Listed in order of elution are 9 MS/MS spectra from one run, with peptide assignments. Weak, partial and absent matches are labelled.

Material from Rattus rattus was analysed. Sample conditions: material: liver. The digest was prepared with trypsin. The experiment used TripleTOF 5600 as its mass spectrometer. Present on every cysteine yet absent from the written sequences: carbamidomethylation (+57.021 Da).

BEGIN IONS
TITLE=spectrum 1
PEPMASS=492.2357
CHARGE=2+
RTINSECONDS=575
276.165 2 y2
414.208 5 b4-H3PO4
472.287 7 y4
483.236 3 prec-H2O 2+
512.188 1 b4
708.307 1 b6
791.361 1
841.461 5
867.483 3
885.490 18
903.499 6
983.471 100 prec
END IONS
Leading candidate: SRTS[Phospho]PVTR [75%]; alternatively S[Phospho]RTSPVTR [10%]; alternatively anything else [15%]

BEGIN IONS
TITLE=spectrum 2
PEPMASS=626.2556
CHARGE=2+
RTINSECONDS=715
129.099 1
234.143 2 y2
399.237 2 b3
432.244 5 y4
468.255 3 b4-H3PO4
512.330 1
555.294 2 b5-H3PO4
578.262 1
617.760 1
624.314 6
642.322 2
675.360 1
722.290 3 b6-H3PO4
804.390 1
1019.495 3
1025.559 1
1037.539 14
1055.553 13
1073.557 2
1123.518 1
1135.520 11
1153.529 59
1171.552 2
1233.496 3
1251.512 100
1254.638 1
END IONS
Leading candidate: REIS[Phospho]SS[Phospho]PTSK [55%]; alternatively REISS[Phospho]S[Phospho]PTSK [25%]; alternatively anything else [20%]

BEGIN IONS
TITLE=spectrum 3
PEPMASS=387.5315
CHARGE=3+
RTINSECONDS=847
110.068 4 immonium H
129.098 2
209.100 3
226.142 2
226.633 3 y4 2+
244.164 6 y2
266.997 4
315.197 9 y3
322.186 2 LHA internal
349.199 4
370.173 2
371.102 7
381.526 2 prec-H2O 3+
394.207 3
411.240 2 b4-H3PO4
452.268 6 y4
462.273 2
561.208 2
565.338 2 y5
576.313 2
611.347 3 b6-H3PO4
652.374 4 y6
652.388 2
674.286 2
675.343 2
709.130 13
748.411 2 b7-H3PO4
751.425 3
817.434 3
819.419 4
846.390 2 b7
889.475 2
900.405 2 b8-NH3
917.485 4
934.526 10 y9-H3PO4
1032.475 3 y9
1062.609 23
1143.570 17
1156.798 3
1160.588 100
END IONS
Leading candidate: KNS[Phospho]VSLHAPK [95%]

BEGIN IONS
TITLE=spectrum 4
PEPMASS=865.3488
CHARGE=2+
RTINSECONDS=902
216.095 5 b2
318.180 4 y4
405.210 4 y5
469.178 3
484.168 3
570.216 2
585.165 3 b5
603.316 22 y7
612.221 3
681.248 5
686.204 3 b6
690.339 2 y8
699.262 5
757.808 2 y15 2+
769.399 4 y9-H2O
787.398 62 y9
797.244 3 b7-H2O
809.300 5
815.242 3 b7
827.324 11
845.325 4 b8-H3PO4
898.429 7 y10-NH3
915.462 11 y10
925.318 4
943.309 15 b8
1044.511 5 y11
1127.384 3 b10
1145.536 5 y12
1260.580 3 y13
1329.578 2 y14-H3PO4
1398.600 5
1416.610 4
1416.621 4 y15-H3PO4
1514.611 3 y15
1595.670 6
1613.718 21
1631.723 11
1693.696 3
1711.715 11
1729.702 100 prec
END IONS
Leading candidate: SQSS[Phospho]DTEQPSPTSGGGK [50%]; alternatively SQS[Phospho]SDTEQPSPTSGGGK [45%]

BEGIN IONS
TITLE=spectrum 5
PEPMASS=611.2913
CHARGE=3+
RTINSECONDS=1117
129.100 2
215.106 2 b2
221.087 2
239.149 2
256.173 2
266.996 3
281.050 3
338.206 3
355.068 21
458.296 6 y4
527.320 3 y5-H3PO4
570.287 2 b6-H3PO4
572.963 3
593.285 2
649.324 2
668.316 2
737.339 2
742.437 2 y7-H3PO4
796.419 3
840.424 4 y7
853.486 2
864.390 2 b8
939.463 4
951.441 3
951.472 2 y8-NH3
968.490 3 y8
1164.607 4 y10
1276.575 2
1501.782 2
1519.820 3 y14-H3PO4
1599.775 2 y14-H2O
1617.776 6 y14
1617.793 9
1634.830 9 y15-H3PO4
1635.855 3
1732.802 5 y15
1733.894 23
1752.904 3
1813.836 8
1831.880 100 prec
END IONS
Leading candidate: VDGKTS[Phospho]PVQSKS[Phospho]PTLK [70%]; alternatively VDGKT[Phospho]SPVQSKS[Phospho]PTLK [10%]; alternatively VDGKTS[Phospho]PVQS[Phospho]KSPTLK [5%]

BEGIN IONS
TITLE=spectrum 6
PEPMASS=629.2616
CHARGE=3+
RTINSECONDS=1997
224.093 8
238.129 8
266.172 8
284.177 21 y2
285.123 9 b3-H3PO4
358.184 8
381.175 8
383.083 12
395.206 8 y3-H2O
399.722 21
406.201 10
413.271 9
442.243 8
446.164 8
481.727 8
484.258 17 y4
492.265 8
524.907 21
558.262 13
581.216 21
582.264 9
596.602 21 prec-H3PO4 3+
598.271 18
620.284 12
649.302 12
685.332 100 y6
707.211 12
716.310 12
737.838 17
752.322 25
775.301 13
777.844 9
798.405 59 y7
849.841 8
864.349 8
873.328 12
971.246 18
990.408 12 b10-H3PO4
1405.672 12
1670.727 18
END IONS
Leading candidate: TNS[Phospho]PSAS[Phospho]PSVLSNAEHK [45%]; alternatively TNSPSAS[Phospho]PS[Phospho]VLSNAEHK [10%]; alternatively TNS[Phospho]PSASPS[Phospho]VLSNAEHK [10%]; alternatively T[Phospho]NSPSAS[Phospho]PSVLSNAEHK [5%]; alternatively anything else [30%]

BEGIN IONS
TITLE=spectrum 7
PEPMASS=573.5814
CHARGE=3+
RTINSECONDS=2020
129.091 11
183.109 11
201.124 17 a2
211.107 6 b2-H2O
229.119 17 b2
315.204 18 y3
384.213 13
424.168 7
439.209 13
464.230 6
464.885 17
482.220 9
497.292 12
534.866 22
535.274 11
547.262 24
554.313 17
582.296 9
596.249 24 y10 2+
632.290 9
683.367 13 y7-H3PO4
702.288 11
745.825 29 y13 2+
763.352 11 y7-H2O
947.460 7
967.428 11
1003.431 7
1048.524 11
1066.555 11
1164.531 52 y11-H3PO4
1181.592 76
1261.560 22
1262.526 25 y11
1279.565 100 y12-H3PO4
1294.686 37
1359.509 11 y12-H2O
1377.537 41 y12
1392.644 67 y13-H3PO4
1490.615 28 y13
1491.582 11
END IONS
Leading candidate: EVLDAS[Phospho]DKEGLS[Phospho]PAK [90%]

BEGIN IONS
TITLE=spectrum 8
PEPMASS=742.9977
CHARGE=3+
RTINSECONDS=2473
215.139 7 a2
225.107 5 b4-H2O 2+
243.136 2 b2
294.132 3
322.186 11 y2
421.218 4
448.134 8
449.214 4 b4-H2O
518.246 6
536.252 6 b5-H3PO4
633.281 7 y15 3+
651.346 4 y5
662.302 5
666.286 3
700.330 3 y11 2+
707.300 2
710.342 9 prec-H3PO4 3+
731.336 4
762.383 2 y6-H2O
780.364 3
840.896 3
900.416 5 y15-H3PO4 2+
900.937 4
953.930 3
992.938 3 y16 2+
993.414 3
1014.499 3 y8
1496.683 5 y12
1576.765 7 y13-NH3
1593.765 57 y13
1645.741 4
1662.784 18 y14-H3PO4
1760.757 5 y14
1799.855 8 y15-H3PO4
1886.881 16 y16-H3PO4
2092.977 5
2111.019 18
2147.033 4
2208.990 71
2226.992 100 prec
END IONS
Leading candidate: ELSHS[Phospho]PPRDNSFESLEFR [90%]; alternatively ELS[Phospho]HSPPRDNSFESLEFR [10%]

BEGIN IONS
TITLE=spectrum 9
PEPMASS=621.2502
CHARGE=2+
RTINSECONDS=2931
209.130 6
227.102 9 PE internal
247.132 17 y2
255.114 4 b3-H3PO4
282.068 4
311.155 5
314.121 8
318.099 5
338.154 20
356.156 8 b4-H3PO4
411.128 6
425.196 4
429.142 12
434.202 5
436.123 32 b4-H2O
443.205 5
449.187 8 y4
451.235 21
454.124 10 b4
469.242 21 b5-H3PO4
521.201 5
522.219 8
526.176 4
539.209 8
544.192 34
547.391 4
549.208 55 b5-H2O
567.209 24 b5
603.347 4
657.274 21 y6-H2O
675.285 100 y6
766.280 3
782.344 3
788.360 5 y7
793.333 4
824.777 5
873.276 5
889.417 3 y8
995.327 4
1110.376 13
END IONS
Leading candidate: NS[Phospho]ATIPESDDL [98%]